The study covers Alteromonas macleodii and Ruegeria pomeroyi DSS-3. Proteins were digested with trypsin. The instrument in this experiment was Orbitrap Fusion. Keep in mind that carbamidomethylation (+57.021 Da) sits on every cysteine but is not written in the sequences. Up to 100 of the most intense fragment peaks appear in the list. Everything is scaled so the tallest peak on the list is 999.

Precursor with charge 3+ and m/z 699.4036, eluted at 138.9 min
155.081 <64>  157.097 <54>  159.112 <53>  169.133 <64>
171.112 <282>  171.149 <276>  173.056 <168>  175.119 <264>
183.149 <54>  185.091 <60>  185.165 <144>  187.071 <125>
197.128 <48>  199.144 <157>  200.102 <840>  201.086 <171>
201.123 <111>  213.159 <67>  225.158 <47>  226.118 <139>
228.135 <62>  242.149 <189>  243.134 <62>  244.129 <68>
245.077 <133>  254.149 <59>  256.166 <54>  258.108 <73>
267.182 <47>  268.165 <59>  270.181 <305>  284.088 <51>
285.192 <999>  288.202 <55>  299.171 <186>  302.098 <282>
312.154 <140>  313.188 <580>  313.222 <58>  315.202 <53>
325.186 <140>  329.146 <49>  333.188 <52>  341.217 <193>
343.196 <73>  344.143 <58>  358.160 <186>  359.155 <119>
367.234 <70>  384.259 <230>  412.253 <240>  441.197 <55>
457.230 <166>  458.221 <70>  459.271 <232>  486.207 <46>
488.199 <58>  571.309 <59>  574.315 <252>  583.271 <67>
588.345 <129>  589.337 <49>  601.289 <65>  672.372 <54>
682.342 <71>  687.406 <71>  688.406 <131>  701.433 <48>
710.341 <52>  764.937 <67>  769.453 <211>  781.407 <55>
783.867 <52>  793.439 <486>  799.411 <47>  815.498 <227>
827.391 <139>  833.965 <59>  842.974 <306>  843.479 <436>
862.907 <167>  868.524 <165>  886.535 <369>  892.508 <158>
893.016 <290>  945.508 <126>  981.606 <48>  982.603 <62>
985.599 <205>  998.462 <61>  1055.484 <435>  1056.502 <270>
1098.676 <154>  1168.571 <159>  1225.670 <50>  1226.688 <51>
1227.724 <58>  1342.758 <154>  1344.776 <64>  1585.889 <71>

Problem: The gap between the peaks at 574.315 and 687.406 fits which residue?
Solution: The separation is 113.091, consistent with leucine or isoleucine (L/I) at residue mass 113.084.

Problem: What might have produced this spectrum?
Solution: AAGIVVGSVDELVAKLKEAGAV
Probability: 0.99
Lower-ranked matches: none

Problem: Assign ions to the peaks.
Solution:
574.315 → y6
687.406 → y7
815.498 → y8
886.535 → y9
985.599 → y10
1098.676 → y11
1227.724 → y12
1342.758 → y13
764.937 → y15^2
1585.889 → y16
793.439 → y16^2
842.974 → y17^2
892.508 → y18^2
200.102 → b3
313.188 → b4
412.253 → b5
171.112 → y2-H2O
228.135 → y3-H2O
299.171 → y4-H2O
868.524 → y9-H2O
833.965 → y17-H2O^2
285.192 → a4
384.259 → a5
226.118 → int. VGS-H2O
242.149 → int. AGI
244.129 → int. VGS
256.166 → int. VVG
258.108 → int. EAG
270.181 → int. GIV
313.222 → int. AKL
329.146 → int. EAGA
341.217 → int. AGIV
343.196 → int. VVGS
344.143 → int. VDE
358.160 → int. DEL
359.155 → int. GSVD
457.230 → int. VDEL
843.479 → y17^2 13C
893.016 → y18^2 13C

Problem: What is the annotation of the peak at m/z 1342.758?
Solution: The identity of the m/z 1342.758 peak is y13: the last 13 residues (DELVAKLKEAGAV), charge 1+.